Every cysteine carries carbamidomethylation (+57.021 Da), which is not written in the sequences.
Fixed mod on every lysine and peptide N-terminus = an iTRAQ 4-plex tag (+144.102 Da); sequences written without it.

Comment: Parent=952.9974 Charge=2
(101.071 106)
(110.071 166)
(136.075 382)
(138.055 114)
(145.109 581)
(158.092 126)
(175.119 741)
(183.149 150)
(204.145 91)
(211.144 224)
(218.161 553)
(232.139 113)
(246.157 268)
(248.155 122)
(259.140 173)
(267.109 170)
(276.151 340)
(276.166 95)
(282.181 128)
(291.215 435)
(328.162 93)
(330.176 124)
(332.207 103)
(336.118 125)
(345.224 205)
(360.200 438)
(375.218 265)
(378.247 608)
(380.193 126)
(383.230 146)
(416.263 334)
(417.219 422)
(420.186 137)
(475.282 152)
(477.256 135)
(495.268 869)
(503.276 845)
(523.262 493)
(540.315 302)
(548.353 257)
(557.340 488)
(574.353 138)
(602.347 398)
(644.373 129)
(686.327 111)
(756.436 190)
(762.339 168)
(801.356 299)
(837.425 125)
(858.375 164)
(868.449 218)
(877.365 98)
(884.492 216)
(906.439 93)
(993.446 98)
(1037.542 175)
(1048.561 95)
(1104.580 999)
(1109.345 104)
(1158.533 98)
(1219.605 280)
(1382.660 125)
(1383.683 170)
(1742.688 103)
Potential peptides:
1. MVQVHELSCEGISK (prob. 99%)
Modifications: only the fixed ones; Molecular formula: C75[13C]6H137N21[15N]2O25S2; Theoretical neutral mass: 1903.9739 Da; Precursor mass error: +3.3 ppm; Intensity explained: 32%; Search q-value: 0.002; From protein: Protein transport protein Sec23B (Sec23b, Q9D662); Order not shown by the fragments: H5-E6, L7-S8, C9-E10, G11-I12
Peak assignments: y1 (291.215), y2 (378.247), y4 (548.353), y6 (837.425), y8 (1037.542), b1 (276.151), b2 (375.218), b3 (503.276), b4 (602.347), b6 (868.449), y7-18 (906.439), a1 (248.155), a3 (475.282), a4 (574.353), internal-HEL (380.193), Q immonium (101.071), H immonium (110.071), cleaved tag (145.109)

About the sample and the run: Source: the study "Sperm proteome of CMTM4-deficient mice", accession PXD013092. Sample source (organism): Mus musculus. Experimental condition: material: sperm; itraq mix: Cmtm4 knockout and wild type. Cleaved with trypsin. Note that the instrument was Q Exactive.